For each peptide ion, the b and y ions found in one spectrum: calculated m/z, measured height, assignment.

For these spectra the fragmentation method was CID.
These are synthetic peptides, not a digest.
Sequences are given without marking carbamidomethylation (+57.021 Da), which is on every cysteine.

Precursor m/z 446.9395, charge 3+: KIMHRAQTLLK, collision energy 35
[
130.602 <20> = y2^2
147.113 <40> = y1
242.186 <10> = b2
260.197 <20> = y2
415.266 <30> = y7^2
474.329 <10> = y4
483.796 <80> = y8^2
510.286 <20> = b4
540.311 <120> = b9^2
549.316 <520> = y9^2
596.853 <400> = b10^2
605.858 <1000> = y10^2
]

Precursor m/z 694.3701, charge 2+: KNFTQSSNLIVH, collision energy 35
[
243.145 <20> = b2
255.145 <230> = y2
368.229 <80> = y3
390.214 <30> = b3
481.313 <50> = y4
491.261 <40> = b4
499.767 <10> = y9^2
510.759 <100> = b9^2
567.301 <40> = b10^2
595.356 <30> = y5
616.835 <40> = b11^2
619.320 <70> = b5
630.323 <70> = y11^2
682.388 <110> = y6
706.352 <20> = b6
769.420 <240> = y7
793.384 <20> = b7
897.479 <110> = y8
907.427 <50> = b8
998.527 <230> = y9
1020.511 <200> = b9
1133.595 <630> = b10
1145.595 <160> = y10
1232.663 <1000> = b11
1259.638 <290> = y11
]

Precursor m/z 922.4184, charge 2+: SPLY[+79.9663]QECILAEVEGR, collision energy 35
[
298.176 <40> = b3
361.183 <160> = y3
460.251 <430> = y4
523.769 <50> = y9^2
541.206 <280> = b4
588.290 <40> = y10^2
589.294 <520> = y5
652.319 <20> = y11^2
660.331 <830> = y6
669.264 <130> = b5
773.415 <1000> = y7
798.307 <270> = b6
830.376 <150> = y13^2
878.902 <250> = y14^2
886.499 <480> = y8
958.338 <100> = b7
1046.530 <550> = y9
1071.422 <350> = b8
1175.573 <520> = y10
1184.506 <300> = b9
1255.543 <250> = b10
1303.631 <560> = y11
1384.585 <260> = b11
1483.654 <260> = b12
1546.661 <240> = y12
1612.696 <170> = b13
1659.745 <60> = y13
1669.718 <60> = b14
]

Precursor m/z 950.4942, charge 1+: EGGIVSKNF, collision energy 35
[
280.129 <85> = y2
357.177 <220> = b4
408.224 <458> = y3
456.245 <373> = b5
495.256 <1000> = y4
543.277 <254> = b6
594.325 <525> = y5
671.372 <559> = b7
707.409 <34> = y6
764.430 <305> = y7
785.415 <966> = b8
821.452 <390> = y8
]

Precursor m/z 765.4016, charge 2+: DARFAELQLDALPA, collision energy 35
[
300.192 <30> = y3
522.777 <10> = b9^2
561.278 <20> = b5
580.291 <40> = b10^2
599.340 <40> = y6
615.809 <370> = b11^2
672.351 <970> = b12^2
690.321 <40> = b6
707.888 <10> = y13^2
720.878 <50> = b13^2
727.398 <50> = y7
803.405 <60> = b7
840.483 <20> = y8
931.463 <50> = b8
1044.547 <50> = b9
1159.574 <20> = b10
1230.611 <130> = b11
1343.695 <1000> = b12
]

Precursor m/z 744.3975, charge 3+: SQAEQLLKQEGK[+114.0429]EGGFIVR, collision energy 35
[
216.098 <50> = b2
274.187 <60> = y2
287.135 <80> = b3
387.271 <90> = y3
416.178 <70> = b4
510.285 <150> = y8^2
513.783 <20> = b9^2
534.340 <100> = y4
538.796 <260> = y9^2
544.236 <50> = b5
578.304 <30> = b10^2
591.361 <250> = y5
603.317 <50> = y10^2
606.815 <30> = b11^2
648.383 <1000> = y6
657.320 <140> = b6
667.347 <130> = y11^2
727.884 <260> = b12^2
731.394 <270> = y12^2
770.404 <190> = b7
777.425 <730> = y7
787.936 <270> = y13^2
792.405 <400> = b13^2
820.916 <150> = b14^2
844.478 <270> = y14^2
849.426 <70> = b15^2
898.499 <60> = b8
908.507 <110> = y15^2
922.961 <100> = b16^2
973.029 <210> = y16^2
979.503 <120> = b17^2
1008.547 <500> = y17^2
1019.563 <70> = y8
1026.558 <90> = b9
1029.037 <130> = b18^2
1076.585 <190> = y9
1155.600 <170> = b10
1205.627 <40> = y10
1212.622 <70> = b11
1333.686 <30> = y11
]